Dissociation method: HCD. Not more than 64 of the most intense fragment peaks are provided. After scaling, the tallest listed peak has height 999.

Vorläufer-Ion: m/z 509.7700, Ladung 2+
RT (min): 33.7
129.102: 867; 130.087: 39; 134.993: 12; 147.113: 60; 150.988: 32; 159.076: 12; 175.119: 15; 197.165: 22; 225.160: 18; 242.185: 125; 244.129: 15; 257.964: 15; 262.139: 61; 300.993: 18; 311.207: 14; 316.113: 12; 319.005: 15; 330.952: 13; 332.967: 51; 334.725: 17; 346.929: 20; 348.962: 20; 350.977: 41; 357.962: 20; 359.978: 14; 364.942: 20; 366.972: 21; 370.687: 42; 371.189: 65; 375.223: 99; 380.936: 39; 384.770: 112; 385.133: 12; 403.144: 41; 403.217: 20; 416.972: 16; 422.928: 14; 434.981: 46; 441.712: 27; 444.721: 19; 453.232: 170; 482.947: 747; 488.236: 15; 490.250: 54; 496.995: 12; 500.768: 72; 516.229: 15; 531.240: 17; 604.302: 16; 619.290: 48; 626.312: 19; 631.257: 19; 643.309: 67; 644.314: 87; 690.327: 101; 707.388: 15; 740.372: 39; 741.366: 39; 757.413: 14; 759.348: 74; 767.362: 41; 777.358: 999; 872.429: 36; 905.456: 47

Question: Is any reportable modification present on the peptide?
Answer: No, there is none to report.

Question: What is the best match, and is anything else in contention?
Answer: IKSAEDLDK - very strong

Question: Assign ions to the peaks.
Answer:
- 147.113: y1
- 262.139: y2
- 375.223: y3
- 490.250: y4
- 619.290: y5
- 690.327: y6
- 777.358: y7
- 905.456: y8
- 453.232: y8++
- 242.185: b2
- 644.314: b6
- 757.413: b7
- 872.429: b8
- 129.102: y1-H2O
- 130.087: y1-NH3
- 244.129: y2-H2O
- 759.348: y7-H2O
- 444.721: y8-NH3++
- 225.160: b2-NH3
- 311.207: b3-H2O
- 626.312: b6-H2O
- 740.372: b7-NH3
- 500.768: precursor-H2O++
- 159.076: internal SA
- 316.113: internal AED
- 403.144: internal SAED

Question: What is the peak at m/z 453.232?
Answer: The signal at m/z 453.232 is annotated y8++: the last 8 residues (KSAEDLDK), charge 2+.

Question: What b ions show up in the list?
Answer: b2, b6, b7 and b8.

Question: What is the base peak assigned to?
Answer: m/z 777.358 = y7; the last 7 residues (SAEDLDK), charge 1+.

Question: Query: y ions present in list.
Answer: y1, y2, y3, y4, y5, y6, y7 and y8.